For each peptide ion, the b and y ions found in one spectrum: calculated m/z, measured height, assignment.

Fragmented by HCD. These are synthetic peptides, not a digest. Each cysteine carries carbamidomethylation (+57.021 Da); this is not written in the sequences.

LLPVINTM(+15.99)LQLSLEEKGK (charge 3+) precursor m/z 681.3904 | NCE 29
908.498,100 = y16(2+);
810.437,54 = y14(2+);
790.430,42 = y7;
903.515,26 = y8;
227.175,25 = b2;
753.895,19 = y13(2+);
590.314,15 = y5;
859.971,14 = y15(2+);
703.398,12 = y6;
461.272,10 = y4;
332.229,8 = y3;
1031.573,8 = y9;
204.134,7 = y2;
696.874,7 = y12(2+);
1144.657,6 = y10;
395.719,5 = y7(2+);
147.113,4 = y1;
452.261,4 = y8(2+);
516.290,4 = y9(2+);
1291.693,4 = y11;
1506.783,4 = y13;
352.203,2 = y6(2+);
646.350,2 = y11(2+);
1392.740,2 = y12;
324.228,1 = b3;
572.832,1 = y10(2+)

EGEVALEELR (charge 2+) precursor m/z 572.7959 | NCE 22
730.409,100 = y6;
659.372,74 = y5;
546.288,55 = y4;
316.114,26 = b3;
829.478,26 = y7;
417.246,18 = y3;
415.182,12 = b4;
486.219,11 = b5;
288.203,9 = y2;
415.243,7 = y7(2+);
175.119,6 = y1;
599.304,6 = b6;
187.071,4 = b2;
479.764,3 = y8(2+);
958.520,3 = y8;
365.708,2 = y6(2+);
728.346,2 = b7;
1015.542,2 = y9;
857.389,1 = b8

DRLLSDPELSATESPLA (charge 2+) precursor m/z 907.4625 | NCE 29
300.192,100 = y3;
700.362,57 = b6;
387.224,27 = y4;
1039.542,22 = b9;
1514.733,18 = b14;
1197.611,16 = b11;
926.458,15 = b8;
1427.701,14 = b13;
1126.574,10 = b10;
203.139,8 = y2;
649.833,7 = b12(2+);
498.303,6 = b4;
563.791,6 = b10(2+);
585.336,6 = b5;
806.397,6 = b15(2+);
1298.659,6 = b12;
520.275,5 = b9(2+);
599.309,5 = b11(2+);
757.870,5 = b14(2+);
688.351,3 = y7;
714.354,3 = b13(2+);
862.939,3 = b16(2+);
1114.563,3 = y11;
272.135,2 = b2;
463.733,2 = b8(2+);
617.314,2 = y6;
775.383,2 = y8;
385.219,1 = b3;
516.266,1 = y5

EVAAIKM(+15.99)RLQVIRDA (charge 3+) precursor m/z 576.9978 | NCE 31
750.938,100 = y13(2+);
623.358,53 = y10(2+);
679.900,41 = y11(2+);
715.419,41 = y12(2+);
229.118,34 = b2;
559.311,22 = y9(2+);
300.155,19 = b3;
371.193,16 = b4;
573.336,6 = y5;
485.793,3 = y8(2+)

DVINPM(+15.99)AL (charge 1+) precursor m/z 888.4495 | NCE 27
447.227,100 = y4;
561.270,18 = y5;
757.355,7 = b7;
350.174,5 = y3;
215.103,4 = b2;
328.187,4 = b3;
686.318,3 = b6;
442.230,2 = b4;
539.282,2 = b5

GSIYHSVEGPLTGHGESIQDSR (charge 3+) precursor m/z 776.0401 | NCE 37
262.151,100 = y2;
891.417,81 = y8;
1085.497,31 = y10;
514.741,27 = y9(2+);
1186.545,23 = y11;
727.355,22 = y14(2+);
175.119,19 = y1;
258.145,19 = b3;
834.395,15 = y7;
1028.476,15 = y9;
558.267,13 = b5;
645.299,12 = b6;
930.432,12 = b9;
873.410,11 = b8;
698.844,9 = y13(2+);
718.352,9 = b14(2+);
791.876,8 = y15(2+);
1091.530,8 = y20(2+);
1453.703,8 = y14;
543.252,7 = y10(2+);
618.321,6 = y5;
744.367,6 = b7;
884.927,6 = y17(2+);
953.456,6 = y18(2+);
1396.682,6 = y13;
505.237,5 = y4;
593.776,5 = y11(2+);
1140.568,5 = b11;
1299.629,4 = y12

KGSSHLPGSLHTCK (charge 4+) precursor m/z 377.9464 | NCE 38
497.247,100 = b5;
307.143,72 = y2;
408.191,66 = y3;
802.388,53 = y7;
545.250,40 = y4;
147.113,37 = y1;
450.224,30 = y8(2+);
273.129,24 = y4(2+);
338.180,21 = y9(3+);
249.127,16 = b5(2+);
401.697,14 = y7(2+);
575.295,13 = y10(2+);
745.366,13 = y6;
610.331,11 = b6;
899.440,9 = y8;
360.188,8 = b4;
658.334,8 = y5;
329.671,6 = y5(2+);
273.156,5 = b3;
186.124,4 = b2;
204.115,4 = b6(3+);
373.187,3 = y6(2+);
662.327,3 = y12(2+);
300.485,2 = y8(3+)